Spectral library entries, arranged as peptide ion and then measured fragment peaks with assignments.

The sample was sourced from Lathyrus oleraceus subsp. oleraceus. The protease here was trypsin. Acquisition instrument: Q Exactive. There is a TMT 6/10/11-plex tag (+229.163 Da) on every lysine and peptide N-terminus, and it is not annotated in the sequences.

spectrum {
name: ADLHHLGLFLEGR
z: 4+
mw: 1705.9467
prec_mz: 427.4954
m/e  rel. int.  Ion
110.0716  956  imm. H
112.0871  55  imm. R-NH3
115.0868  46
116.0707  67
120.0810  847  imm. F
136.0757  34
158.0925  199  y1-NH3
172.1082  37
173.0919  31
175.1189  298  y1
215.1140  97  y2-NH3
215.1388  41
230.1701  363  intact tag
232.1404  358  y2
233.1648  50
251.1501  72  internal LH
253.2473  340
255.2533  243
257.2619  169
259.2665  138
273.2131  40  a1
287.1912  38
290.1618  47
301.2065  40  b1
308.1721  60  internal HLG
312.1775  59
315.2599  41
326.1454  67
333.6923  40  b4^2
336.1682  31
343.1727  97  y3-H2O
343.2539  124
350.1278  33
361.1291  31
361.1826  440  y3
361.8484  30
366.9876  41
376.2748  90
388.2242  150
416.2337  468  b2
442.3225  61
457.2372  43  y4-NH3
458.7643  96  b6^2
474.2667  258  y4
474.3251  30
499.3445  84
501.3260  50  a3
513.3534  46
523.9743  30
529.3186  494  b3
546.3438  33
572.3979  43
586.3806  34
601.3304  47
638.3819  309  a4
666.3776  1000  b4
687.7007  37
782.4915  68
803.4354  560  b5
864.5911  65
973.5428  430  b7
1181.7692  56
1226.5900  53
1688.1653  60
}
Probability: 0.99

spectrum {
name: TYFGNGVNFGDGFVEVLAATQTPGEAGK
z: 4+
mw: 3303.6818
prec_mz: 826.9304
m/e  rel. int.  Ion
110.0715  48
120.0809  469  imm. F
155.0814  104  internal PG
172.0712  36  internal GN
201.1233  65  internal VE-CO
205.0969  38  internal FG
212.1025  44  internal TQ-H2O
213.0868  38
226.1183  76
229.1183  136  internal VE
230.1130  46  internal TQ
230.1700  260  intact tag
234.1236  69  internal NF-CO
253.2463  401
255.2519  308
257.2603  189
259.2670  113
262.1185  56  internal NF
283.1401  60
284.1239  85  internal PGE
320.1236  38  internal FGD
328.1862  40  internal VEV
331.1397  36
331.2174  105  b1
376.2753  137  y1
377.1449  41  internal FGDG
433.2970  329  y2
461.7528  38
466.2870  47  a2
494.2809  227  b2
504.3344  323  y3
504.7688  47
613.3549  67  a3
633.3778  98  y4
641.3489  256  b3
690.3979  228  y5
698.3711  209  b4
715.3942  34
780.4200  39
781.9030  34
783.4459  34
784.4136  57  a5
787.4509  1000  y6
812.4131  225  b5
841.4437  59  a6
851.4243  60  b6-H2O
869.4344  855  b6
888.4994  130  y7
923.4810  160
940.5095  130  a7
951.4777  73  b7-NH3
968.5032  288  b7
1064.5341  61  b8-H2O
1082.5448  297  b8
1117.6028  47  y9
1188.6423  39  y10
1212.5927  43  b9-NH3
1229.6160  193  b9
1440.6636  53  b12-H2O
1458.6857  48  b12
1559.8866  74
1675.8894  38
1804.9272  135
1952.0059  50
}
Probability: 0.99